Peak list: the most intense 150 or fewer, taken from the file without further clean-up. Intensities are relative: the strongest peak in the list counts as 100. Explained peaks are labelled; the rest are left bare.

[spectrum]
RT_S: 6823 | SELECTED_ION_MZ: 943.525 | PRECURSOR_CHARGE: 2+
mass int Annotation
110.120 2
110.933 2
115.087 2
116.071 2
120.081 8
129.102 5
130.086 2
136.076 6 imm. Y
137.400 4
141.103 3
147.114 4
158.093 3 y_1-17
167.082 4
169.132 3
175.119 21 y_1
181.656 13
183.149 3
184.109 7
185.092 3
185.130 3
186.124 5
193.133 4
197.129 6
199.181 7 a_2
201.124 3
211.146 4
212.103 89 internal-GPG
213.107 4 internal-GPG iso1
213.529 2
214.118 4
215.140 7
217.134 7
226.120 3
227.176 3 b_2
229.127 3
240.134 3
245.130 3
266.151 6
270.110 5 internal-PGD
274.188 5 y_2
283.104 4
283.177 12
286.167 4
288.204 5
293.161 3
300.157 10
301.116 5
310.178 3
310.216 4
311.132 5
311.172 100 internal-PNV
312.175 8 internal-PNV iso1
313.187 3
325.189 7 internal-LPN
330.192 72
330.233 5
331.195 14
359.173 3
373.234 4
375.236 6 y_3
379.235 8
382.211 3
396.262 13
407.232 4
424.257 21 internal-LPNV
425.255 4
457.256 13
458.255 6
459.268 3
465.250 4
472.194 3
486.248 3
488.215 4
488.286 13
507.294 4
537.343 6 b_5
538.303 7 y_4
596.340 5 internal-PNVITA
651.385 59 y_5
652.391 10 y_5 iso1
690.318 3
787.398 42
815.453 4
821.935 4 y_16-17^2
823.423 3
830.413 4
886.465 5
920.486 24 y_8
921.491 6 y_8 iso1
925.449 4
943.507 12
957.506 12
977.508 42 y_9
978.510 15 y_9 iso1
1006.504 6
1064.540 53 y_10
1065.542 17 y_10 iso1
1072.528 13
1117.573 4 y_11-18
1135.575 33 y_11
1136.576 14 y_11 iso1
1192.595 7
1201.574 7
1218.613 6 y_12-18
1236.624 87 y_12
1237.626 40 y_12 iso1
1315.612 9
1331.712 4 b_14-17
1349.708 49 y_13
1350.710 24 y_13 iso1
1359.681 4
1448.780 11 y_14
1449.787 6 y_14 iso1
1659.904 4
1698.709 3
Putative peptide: ILPNVITASGPGDLYTVR
Conf.: secure, 99%
Mods: none
Chemical formula: C85H140N22O26
Calculated mass: 1885.0309 Da
Intensity explained: 61%
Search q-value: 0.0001
From protein: carbonic anhydrase (Rv3273, P96878)
Protein's organism: Mycobacterium tuberculosis
Neutral mass: 1885.035 Da
Order not shown by the fragments: P3-N4, P11-D13

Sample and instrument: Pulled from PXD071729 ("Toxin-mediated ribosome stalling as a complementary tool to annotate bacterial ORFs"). This one is from Mycobacterium tuberculosis H37Rv. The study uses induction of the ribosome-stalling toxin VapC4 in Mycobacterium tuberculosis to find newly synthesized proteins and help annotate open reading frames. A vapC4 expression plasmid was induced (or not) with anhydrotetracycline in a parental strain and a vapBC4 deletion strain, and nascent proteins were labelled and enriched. Digest: trypsin. The instrument in this experiment was Orbitrap Eclipse.